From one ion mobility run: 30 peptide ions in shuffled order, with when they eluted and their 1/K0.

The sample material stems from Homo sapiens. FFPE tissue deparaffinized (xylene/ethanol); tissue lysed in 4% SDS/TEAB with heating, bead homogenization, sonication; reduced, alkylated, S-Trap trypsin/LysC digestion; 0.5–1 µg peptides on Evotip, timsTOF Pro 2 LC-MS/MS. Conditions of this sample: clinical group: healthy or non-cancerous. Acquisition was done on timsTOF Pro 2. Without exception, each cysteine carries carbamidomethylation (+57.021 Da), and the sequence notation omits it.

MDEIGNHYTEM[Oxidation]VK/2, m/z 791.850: 20.7 min, 1/K0 1.075
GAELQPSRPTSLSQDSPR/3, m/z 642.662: 19.4 min, 1/K0 0.887
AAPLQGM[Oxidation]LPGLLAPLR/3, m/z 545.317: 69.1 min, 1/K0 0.852
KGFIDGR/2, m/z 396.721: 8.8 min, 1/K0 0.739
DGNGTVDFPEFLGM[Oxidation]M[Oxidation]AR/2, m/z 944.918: 66.5 min, 1/K0 1.107
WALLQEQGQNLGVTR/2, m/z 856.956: 56.9 min, 1/K0 1.089
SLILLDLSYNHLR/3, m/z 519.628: 66.5 min, 1/K0 0.821
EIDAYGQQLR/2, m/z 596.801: 26.3 min, 1/K0 0.920
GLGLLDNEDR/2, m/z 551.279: 38.3 min, 1/K0 0.893
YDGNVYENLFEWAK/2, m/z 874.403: 77.3 min, 1/K0 1.094
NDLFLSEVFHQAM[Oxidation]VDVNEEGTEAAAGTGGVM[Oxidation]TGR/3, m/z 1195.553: 79.4 min, 1/K0 1.106
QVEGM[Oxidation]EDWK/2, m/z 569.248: 15.1 min, 1/K0 0.891
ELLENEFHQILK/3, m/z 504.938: 59.6 min, 1/K0 0.791
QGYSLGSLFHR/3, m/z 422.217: 51.8 min, 1/K0 0.764
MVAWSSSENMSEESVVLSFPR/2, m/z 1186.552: 70.7 min, 1/K0 1.261
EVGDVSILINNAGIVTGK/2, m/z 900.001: 67.8 min, 1/K0 1.122
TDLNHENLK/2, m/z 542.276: 6.9 min, 1/K0 0.886
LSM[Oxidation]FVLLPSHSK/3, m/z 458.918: 40.0 min, 1/K0 0.774
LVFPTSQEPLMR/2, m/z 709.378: 54.5 min, 1/K0 1.024
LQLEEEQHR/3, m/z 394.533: 10.4 min, 1/K0 0.699
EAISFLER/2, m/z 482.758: 44.1 min, 1/K0 0.805
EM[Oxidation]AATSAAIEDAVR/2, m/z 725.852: 31.2 min, 1/K0 0.996
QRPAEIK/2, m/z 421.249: 3.0 min, 1/K0 0.789
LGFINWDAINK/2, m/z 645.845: 67.1 min, 1/K0 0.927
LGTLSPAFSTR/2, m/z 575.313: 36.4 min, 1/K0 0.896
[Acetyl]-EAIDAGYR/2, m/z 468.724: 22.5 min, 1/K0 0.809
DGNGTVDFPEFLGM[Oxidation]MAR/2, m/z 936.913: 76.7 min, 1/K0 1.108
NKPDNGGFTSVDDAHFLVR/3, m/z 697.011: 41.7 min, 1/K0 0.999
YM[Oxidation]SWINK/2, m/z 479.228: 24.5 min, 1/K0 0.793
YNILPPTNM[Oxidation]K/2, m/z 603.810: 30.1 min, 1/K0 0.907